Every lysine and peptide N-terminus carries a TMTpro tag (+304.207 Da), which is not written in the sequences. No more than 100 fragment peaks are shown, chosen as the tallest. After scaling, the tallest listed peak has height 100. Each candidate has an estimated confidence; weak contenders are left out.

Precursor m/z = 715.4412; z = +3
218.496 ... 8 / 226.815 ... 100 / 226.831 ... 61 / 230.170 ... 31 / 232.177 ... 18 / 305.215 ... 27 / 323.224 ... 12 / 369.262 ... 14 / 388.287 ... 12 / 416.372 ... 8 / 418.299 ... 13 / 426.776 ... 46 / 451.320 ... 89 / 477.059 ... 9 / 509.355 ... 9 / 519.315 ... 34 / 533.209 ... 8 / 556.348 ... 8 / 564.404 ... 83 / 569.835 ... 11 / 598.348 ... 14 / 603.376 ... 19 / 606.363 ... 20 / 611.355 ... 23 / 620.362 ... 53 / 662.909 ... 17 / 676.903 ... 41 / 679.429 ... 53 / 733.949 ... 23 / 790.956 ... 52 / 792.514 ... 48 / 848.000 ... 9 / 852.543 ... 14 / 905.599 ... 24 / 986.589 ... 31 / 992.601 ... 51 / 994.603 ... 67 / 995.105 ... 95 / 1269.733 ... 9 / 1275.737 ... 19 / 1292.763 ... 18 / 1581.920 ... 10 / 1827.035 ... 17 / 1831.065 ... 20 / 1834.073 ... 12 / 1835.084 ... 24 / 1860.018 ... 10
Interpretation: KDGQTTLLDLK
Confidence: near certain
Modifications: only the fixed ones | Chemical formula: C77[13C]21H169N17[15N]6O28 | Intensity explained: 46% | Bonds covered: 9 of 10 | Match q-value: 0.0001
Labelled peaks:
451.320: y1
564.404: y2
620.362: b6 2+
679.429: y3
790.956: b9 2+
792.514: y4
426.776: b2 2+
676.903: b7 2+
519.315: b4 2+
305.215: tag ion
905.599: y5
611.355: b6-H2O 2+
1275.737: y9-NH3
1292.763: y9
852.543: b2
369.262: b1 2+
569.835: b5 2+

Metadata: Peptides were produced with trypsin as the protease. The measurements were made on Orbitrap Fusion Lumos.